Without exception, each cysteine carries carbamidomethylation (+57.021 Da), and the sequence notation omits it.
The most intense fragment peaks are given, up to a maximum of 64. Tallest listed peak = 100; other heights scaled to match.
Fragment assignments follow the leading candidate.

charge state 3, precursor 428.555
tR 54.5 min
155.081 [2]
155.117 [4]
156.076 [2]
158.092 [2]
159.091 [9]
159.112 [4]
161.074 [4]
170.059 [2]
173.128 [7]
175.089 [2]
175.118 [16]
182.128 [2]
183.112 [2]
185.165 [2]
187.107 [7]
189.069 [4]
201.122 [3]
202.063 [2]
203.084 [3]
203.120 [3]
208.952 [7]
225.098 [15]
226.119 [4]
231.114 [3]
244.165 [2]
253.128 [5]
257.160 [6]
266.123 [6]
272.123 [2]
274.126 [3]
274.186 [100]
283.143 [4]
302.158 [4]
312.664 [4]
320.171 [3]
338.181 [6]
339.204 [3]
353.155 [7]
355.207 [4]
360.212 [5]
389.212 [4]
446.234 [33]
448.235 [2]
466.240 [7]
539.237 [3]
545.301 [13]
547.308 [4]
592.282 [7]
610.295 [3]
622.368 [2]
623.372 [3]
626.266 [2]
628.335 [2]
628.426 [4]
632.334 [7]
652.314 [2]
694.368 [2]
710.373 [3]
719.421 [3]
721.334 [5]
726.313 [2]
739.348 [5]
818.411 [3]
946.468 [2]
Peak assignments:
y1	175.118
y2	274.186
y3	389.212
y4	446.234
y5	545.301
y6	632.334
y7	818.411
y8	946.468
b2	201.122
b3	338.181
b4	466.240
b5	652.314
b6	739.348
y1-NH3	158.092
y2-NH3	257.160
b2-H2O	183.112
b3-H2O	320.171
b6-H2O	721.334
a2	173.128
internal-SV-CO	159.112
internal-SV	187.107
internal-SH	225.098
internal-HQ	266.123
internal-VGD	272.123
internal-SHQ	353.155
internal-SHQW	539.237
W immonium	159.091
Top candidate: LSHQWSVGDVR - 99%
Formula: C56H86N18O17
Intensity explained: 70%
Bond coverage: 9 of 10
Residues the ladder does not order: L1-S2

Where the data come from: The protease used was trypsin. The mass spectrometer was Q Exactive.